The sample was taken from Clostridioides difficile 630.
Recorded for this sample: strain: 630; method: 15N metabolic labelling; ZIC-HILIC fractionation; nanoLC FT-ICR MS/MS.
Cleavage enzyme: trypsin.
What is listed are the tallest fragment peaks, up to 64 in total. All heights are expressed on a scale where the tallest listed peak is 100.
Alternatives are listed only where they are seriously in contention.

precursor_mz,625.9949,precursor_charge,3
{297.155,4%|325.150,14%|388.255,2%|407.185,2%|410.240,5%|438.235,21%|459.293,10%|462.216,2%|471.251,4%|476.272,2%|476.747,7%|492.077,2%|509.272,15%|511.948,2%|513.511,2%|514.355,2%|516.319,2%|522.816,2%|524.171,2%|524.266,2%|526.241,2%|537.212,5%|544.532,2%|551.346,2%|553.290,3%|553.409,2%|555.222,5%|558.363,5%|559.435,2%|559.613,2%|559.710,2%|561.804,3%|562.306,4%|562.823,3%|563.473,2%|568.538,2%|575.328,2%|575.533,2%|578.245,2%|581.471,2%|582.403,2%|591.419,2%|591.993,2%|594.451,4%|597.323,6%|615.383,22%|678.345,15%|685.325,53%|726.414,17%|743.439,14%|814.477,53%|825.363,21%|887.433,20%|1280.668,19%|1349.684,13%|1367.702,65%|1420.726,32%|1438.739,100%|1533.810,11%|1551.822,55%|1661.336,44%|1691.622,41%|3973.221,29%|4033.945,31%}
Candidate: AN(-17.03)GVIASSAGNHAQGVALGAK - likely
Neutral mass: 1874.963 Da
Fragment annotation:
* 297.155 = a(4)
* 325.150 = b(4)
* 388.255 = y(4)
* 410.240 = a(5)
* 438.235 = b(5)
* 459.293 = y(5)
* 476.272 = y(10)++
* 509.272 = b(6)
* 553.290 = y(12)-NH3++
* 558.363 = y(6)
* 561.804 = y(12)++
* 562.306 = y(12)++ isotope
* 597.323 = y(13)++
* 615.383 = y(7)
* 726.414 = y(8)-NH3
* 743.439 = y(8)
* 814.477 = y(9)
* 1280.668 = y(14)
* 1349.684 = y(15)-H2O
* 1367.702 = y(15)
* 1420.726 = y(16)-H2O
* 1438.739 = y(16)
* 1533.810 = y(17)-H2O
* 1551.822 = y(17)